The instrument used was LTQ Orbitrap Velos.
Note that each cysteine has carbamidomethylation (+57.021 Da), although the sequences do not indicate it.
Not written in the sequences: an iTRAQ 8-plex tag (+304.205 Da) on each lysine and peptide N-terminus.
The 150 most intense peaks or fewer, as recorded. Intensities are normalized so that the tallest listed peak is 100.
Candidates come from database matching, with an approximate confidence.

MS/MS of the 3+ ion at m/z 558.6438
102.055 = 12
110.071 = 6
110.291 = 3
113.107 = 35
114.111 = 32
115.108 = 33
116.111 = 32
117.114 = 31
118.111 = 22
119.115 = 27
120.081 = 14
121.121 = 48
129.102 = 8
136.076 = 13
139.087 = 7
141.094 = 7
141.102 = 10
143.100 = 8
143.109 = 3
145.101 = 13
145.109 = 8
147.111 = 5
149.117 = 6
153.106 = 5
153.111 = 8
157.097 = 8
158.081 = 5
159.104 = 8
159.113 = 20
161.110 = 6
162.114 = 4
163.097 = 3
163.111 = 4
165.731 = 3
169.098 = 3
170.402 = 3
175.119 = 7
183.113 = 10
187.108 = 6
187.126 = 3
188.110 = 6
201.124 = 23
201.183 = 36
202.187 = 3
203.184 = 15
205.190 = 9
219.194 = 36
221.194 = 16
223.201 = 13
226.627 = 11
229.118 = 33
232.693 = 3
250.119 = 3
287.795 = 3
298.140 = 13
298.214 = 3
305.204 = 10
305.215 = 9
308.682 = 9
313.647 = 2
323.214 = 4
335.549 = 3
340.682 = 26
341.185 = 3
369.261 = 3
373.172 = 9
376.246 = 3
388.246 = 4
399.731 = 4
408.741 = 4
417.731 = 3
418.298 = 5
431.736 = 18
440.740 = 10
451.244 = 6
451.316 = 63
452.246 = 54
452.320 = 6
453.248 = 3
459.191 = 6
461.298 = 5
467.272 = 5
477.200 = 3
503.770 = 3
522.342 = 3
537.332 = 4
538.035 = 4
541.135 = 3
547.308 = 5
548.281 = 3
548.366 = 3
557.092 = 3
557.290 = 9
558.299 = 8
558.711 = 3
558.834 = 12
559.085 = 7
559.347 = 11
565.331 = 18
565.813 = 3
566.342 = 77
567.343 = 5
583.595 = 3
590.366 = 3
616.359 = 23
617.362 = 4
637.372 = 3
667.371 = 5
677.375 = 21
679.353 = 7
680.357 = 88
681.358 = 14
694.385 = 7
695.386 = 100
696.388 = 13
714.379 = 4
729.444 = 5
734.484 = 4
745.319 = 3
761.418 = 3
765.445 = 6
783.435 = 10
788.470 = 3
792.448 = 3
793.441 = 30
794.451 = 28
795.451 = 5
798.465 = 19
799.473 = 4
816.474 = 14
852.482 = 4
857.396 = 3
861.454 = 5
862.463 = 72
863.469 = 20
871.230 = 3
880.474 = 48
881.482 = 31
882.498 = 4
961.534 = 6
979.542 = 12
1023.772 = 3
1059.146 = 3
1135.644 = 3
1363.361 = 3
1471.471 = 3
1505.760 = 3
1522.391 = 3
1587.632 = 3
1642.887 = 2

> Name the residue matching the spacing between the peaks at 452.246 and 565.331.
Taking the difference yields 113.085, in agreement with leucine or isoleucine (L/I), residue mass 113.084.

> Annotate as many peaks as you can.
y1 +K	451.316
y2 +D	566.342
y3 +E	695.386
b1 +M(+15.99)	452.246
b2 +L	565.331
b3 +D	680.357
b4 +L	793.441
b5 +S	880.474
b6 +V	979.542
y3-H2O	677.375
b3-CH4SO	616.359
b4-CH4SO	729.444
b5-CH4SO	816.474
b5-H2O	862.463
b6-H2O	961.534
a2	537.332
a4	765.445
a5	852.482
int SV-CO	159.113
int SV-H2O	169.098
int LS-H2O	183.113
int SV	187.108
int LS	201.124
int LD	229.118
immonium E	102.055
intact tag	305.215
tag reporter	113.107
tag reporter	114.111
tag reporter	115.108
tag reporter	116.111
tag reporter	117.114
tag reporter	118.111
tag reporter	119.115
tag reporter	121.121
y1 iso1	452.320
b1 iso1	453.248
y2 iso1	567.343
b3-CH4SO iso1	617.362
b3 iso1	681.358
y3 iso1	696.388
b4 iso1	794.451
b4 iso2	795.451
b5-H2O iso1	863.469
b5 iso1	881.482
b5 iso2	882.498

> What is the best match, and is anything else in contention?
M(+15.99)LDLSVEDK, probability 0.99